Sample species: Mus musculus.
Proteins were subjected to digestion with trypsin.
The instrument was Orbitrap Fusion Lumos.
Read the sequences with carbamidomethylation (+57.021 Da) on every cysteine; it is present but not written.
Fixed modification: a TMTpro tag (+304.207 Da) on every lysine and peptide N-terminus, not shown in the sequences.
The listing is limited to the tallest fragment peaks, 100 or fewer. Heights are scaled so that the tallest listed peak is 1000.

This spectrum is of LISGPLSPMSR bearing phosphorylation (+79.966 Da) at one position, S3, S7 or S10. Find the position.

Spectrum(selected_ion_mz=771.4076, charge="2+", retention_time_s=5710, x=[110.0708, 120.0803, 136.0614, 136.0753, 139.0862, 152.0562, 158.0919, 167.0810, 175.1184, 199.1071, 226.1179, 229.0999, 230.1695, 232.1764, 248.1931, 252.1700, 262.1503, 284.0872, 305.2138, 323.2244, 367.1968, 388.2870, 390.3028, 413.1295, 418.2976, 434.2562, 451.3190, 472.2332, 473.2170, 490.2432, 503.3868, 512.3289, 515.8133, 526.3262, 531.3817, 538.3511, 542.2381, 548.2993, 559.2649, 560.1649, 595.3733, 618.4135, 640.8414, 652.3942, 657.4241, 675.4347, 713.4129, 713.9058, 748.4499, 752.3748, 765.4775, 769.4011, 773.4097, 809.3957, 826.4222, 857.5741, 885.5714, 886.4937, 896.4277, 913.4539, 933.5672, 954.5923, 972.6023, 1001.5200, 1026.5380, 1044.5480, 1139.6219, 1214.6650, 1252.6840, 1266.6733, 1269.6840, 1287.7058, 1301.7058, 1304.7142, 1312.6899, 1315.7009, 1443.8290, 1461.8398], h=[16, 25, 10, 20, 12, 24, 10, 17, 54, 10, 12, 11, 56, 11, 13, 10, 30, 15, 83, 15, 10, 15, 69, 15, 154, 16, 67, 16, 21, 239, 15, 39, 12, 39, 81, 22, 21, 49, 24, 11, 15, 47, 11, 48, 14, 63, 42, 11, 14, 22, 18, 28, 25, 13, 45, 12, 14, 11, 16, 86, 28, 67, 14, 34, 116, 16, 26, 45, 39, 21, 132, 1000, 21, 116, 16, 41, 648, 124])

ion(s): y2 at 262.1503 and y4 at 490.2432 | fits: S7 | does not fit: S10. With the modification on S7 there is a fit to b3 at 618.4135, b4 at 675.4347 and b6 at 885.5714; with it on S3 there is not. Site = S7; peptide = LISGPLS[Phospho]PMSR.

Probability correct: 99%
Labelled peaks: y4 = 490.2432, b1 = 418.2976, y10-H3PO4 = 1026.5380, y9-H3PO4 = 913.4539, whole tag = 305.2138, b2 = 531.3817, a1 = 390.3028, b7-H3PO4 = 954.5923, b4 = 675.4347, y1 = 175.1184, b3 = 618.4135, y8-H3PO4 = 826.4222, y2 = 262.1503, y7-H3PO4 = 769.4011, y5-H3PO4 = 559.2649, y4-NH3 = 473.2170, y4-H2O = 472.2332, a2 = 503.3868, b4-H2O = 657.4241, b6 = 885.5714, a6 = 857.5741, y1-NH3 = 158.0919